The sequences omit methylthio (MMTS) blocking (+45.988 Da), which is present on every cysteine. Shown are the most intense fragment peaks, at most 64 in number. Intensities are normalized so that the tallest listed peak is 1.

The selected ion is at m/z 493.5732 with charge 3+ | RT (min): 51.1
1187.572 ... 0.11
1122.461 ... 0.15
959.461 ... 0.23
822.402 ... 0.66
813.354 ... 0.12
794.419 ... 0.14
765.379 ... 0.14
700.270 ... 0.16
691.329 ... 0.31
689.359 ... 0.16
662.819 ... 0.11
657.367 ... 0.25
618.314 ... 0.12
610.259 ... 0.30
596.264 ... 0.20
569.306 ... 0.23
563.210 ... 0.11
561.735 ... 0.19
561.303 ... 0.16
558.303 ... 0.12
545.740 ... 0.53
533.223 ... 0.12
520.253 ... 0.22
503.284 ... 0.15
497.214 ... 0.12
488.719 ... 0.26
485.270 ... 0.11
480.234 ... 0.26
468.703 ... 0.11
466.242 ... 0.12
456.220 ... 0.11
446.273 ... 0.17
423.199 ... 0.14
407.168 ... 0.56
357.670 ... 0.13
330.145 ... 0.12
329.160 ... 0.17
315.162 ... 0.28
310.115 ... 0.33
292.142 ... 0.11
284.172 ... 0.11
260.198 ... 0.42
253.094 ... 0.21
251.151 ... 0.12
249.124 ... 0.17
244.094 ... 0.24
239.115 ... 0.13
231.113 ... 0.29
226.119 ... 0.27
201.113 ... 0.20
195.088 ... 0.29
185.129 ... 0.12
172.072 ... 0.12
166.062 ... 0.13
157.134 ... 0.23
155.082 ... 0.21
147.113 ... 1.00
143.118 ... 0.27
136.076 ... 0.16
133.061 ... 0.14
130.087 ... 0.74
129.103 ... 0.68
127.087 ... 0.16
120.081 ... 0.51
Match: PGHDIHGFDNEIK
Confidence: near certain, 99%
Could also be: n/a
Mods: none | Elemental formula: C65H95N19O21 | Monoisotopic mass: 1477.6950 Da | Error: +1.9 ppm | Share of listed intensity explained: 64% | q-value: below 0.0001 | Source protein: Probable disease resistance protein At5g45490 (At5g45490, Q9FHI7) | Location: 57-69 | Taxon: Arabidopsis thaliana | Observed mass: 1477.698 Da | Cleavage: one end was not made by the enzyme | Order taken from the database: none
Ions assigned:
mz,ion
147.113,y1 +K
260.198,y2 +I
503.284,y4 +NE
618.314,y5 +D
765.379,y6 +F
822.402,y7 +G
959.461,y8 +H
480.234,y8^2+
1187.572,y10 +DI
662.819,y11^2+ +H
691.329,y12^2+ +G
155.082,b2 +PG
292.142,b3 +H
407.168,b4 +D
520.253,b5 +I
329.160,b6^2+ +H
357.670,b7^2+ +G
488.719,b9^2+ +FD
545.740,b10^2+ +N
610.259,b11^2+ +E
129.103,y1-H2O
130.087,y1-NH3
485.270,y4-H2O
127.087,a2
195.088,int GH
244.094,int NE
251.151,int IH
253.094,int HD
310.115,int GHD
423.199,int GHDI
120.081,immonium F

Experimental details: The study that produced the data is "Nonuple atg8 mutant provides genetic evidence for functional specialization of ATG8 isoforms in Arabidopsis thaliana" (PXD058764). The sample under study is from Arabidopsis thaliana. Sample details: strain: Col-0; material: seedlings, 7-day-old; extract: streptavidin pull-down of biotinylated proteins, on-bead trypsin digest. The protease used was trypsin. The instrument in this experiment was Orbitrap Exploris 480; ions were fragmented by HCD.